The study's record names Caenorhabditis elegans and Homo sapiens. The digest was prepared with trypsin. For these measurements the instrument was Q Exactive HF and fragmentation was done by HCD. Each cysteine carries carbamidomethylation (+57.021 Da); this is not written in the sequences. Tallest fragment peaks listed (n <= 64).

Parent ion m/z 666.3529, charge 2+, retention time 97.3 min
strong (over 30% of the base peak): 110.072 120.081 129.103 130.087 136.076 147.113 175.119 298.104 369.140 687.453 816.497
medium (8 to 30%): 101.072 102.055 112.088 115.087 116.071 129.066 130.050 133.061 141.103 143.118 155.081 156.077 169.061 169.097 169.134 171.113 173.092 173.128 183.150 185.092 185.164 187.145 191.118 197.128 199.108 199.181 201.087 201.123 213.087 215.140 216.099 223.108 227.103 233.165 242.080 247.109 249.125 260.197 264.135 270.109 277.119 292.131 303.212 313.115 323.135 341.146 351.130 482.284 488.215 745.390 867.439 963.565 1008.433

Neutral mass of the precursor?
First m/z − 1.00728, then × 2: 1330.691 Da.

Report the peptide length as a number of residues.
12 residues long.

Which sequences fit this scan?
[-17.0265]-QGEAFEGTLIRK
Est. probability: 0.99

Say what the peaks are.
y1 +K	147.113
y2 +R	303.212
y6	687.453
y7 +E	816.497
y8 +F	963.565
y8 2+	482.284
b2 +[-17.0265]-QG	169.061
b3 +E	298.104
b4 +A	369.140
y1-H2O	129.103
y1-NH3	130.087
b4-H2O	351.130
a3	270.109
a4	341.146
Imm-Q	101.072
Imm-E	102.055
Imm-R-NH3	112.088
Imm-F	120.081

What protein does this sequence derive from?
Spectrin beta chain (unc-70, E0AHA7, Caenorhabditis elegans), residues 2185 to 2196.

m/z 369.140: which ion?
The ion at m/z 369.140 is b4, corresponding to the first 4 residues (QGEA), charge 1+.

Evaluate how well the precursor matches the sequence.
Error in ppm: +2.4 (calculated m/z 666.3513).